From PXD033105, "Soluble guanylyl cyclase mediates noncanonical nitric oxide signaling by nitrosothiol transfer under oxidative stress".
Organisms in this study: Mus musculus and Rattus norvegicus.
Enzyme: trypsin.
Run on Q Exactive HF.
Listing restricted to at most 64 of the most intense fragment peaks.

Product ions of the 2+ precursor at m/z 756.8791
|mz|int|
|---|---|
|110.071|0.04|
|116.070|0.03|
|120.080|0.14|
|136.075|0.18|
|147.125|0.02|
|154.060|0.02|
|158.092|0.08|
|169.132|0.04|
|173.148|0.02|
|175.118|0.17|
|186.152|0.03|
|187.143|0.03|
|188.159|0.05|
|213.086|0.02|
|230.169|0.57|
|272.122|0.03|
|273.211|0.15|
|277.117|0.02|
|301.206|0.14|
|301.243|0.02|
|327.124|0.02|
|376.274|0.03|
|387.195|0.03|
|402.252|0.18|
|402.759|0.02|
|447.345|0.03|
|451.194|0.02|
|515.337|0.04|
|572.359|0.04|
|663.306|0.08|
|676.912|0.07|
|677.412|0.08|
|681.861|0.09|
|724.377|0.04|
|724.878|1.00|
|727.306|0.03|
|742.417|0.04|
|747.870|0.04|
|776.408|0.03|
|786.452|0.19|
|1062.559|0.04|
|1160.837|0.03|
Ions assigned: 175.12 y1 +R, 451.19 y3 +M(ox)E, 727.31 y5 +FE, 301.21 b1 +(tmt)-A, 402.25 b2 +T, 515.34 b3 +I, 572.36 b4 +G, 786.45 b6 +VD, 1062.56 b8 +FE, 158.09 y1-NH3, 387.20 y3-CH4SO, 663.31 y5-CH4SO, 273.21 a1, 724.88 parent-CH4SO^2, 747.87 parent-H2O^2, 272.12 GVD internal, 120.08 F immonium, 230.17 intact tag
Peptide call: (tmt)-ATIGVDFEM(ox)ER
Conf.: 0.99
Modified residues: a TMT 6/10/11-plex tag on the N-terminus and oxidation on M9; Chemical formula: C62[13C]4H106N15[15N]O22S; Error: -3.7 ppm; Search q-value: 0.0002; Precursor neutral mass: 1511.744 Da